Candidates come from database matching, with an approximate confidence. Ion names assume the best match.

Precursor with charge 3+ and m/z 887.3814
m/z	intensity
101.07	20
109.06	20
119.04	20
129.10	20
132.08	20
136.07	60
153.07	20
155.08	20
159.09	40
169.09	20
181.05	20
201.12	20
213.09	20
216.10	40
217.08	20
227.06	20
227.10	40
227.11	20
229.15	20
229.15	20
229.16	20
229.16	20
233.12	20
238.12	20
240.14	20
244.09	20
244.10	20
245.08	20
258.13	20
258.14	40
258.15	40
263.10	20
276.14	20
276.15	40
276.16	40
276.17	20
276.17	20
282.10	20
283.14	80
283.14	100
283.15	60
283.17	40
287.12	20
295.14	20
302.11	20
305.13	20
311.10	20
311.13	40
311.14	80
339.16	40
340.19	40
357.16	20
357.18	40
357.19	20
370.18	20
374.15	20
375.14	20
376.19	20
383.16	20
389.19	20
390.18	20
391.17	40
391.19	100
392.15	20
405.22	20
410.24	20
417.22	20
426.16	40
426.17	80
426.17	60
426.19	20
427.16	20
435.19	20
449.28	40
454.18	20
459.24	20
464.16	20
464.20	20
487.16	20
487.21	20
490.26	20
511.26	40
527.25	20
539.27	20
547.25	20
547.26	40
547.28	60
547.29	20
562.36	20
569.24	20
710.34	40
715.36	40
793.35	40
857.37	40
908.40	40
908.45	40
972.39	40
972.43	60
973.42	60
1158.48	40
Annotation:
y2: 276.16
y3: 391.19
y5: 547.28
y6: 710.34
y7: 857.37
y8: 972.39
y9: 1158.48
b2: 311.14
b3: 426.17
y2-H2O: 258.15
y3-NH3: 374.15
y8-CH4SO: 908.40
a2: 283.15
int DLQ: 357.18
int FDL: 376.19
int YGVD: 435.19
Candidate sequences:
* YFDLQDMENTTGSWDM[+15.9949]YGVDEK: 90%
Modified residues: oxidation on M16
Molecular formula: C115H162N26O43S2
Monoisotopic mass: 2659.0731 Da
Backbone bonds with an ion: 9 of 21
Protein match: Photosystem I reaction center subunit VI, chloroplastic (PSAH, P13352)
Location: 38-59
Taxon: Chlamydomonas reinhardtii
Residues whose order the peaks leave open: Y1-F2, L4-S13, G18-V19, E21-K22

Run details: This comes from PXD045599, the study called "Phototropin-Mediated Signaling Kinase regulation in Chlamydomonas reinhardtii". Organism: Chlamydomonas reinhardtii. Proteins were subjected to digestion with trypsin. Instrument | TripleTOF 5600.